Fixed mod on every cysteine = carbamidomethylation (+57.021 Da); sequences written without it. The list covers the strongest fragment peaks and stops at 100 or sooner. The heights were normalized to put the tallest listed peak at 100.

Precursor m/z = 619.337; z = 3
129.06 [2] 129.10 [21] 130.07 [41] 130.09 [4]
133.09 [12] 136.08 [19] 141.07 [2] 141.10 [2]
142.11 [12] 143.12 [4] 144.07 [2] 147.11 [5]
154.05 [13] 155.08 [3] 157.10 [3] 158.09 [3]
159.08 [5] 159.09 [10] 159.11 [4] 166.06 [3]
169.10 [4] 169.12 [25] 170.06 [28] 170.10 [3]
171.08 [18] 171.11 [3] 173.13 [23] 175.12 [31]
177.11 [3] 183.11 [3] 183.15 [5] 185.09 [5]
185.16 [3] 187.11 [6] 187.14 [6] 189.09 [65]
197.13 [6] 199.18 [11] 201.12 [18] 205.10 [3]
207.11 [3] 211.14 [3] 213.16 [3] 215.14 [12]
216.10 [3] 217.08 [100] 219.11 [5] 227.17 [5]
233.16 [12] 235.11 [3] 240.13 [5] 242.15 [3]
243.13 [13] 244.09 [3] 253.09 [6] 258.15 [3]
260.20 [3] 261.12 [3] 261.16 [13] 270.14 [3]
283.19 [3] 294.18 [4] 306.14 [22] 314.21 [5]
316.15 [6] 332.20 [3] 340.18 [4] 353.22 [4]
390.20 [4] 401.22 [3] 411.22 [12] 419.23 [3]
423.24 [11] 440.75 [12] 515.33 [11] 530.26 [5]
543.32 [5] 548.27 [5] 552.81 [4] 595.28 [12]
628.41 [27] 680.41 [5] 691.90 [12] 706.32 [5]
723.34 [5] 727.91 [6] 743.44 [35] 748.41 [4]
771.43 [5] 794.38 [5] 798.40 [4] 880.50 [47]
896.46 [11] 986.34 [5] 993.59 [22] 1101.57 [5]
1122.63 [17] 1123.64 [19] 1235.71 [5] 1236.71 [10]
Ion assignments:
175.12,y1 +R
515.33,y5
628.41,y6 +I
743.44,y7 +D
880.50,y8 +H
440.75,y8++
993.59,y9 +I
1122.63,y10 +E
1235.71,y11 +L
691.90,y12++ +F
217.08,b2 +SE
316.15,b3 +V
158.09,y1-NH3
552.81,y10-H2O++
548.27,b10-H2O++
189.09,a2
240.13,internal-VSA-H2O
242.15,internal-IAG
258.15,internal-VSA
306.14,internal-SAF
332.20,internal-AFL
390.20,internal-FLE
419.23,internal-SAFL
Call: SEVSAFLEIHDIAGLVR
Reliability: 0.99
Other possibilities: none
Monoisotopic mass: 1854.9840 Da | Share of listed intensity explained: 43% | Neutral mass: 1854.989 Da | Order taken from the database: S1-E2, S4-A5, A13-V16

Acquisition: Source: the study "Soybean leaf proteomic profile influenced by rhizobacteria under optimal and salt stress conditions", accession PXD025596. The sample is from Glycine max. The sample: material: leaf; setting: growth chamber, vermiculite; time: 28 days after planting. Enzyme: trypsin. Mass spectrometer used: Q Exactive HF.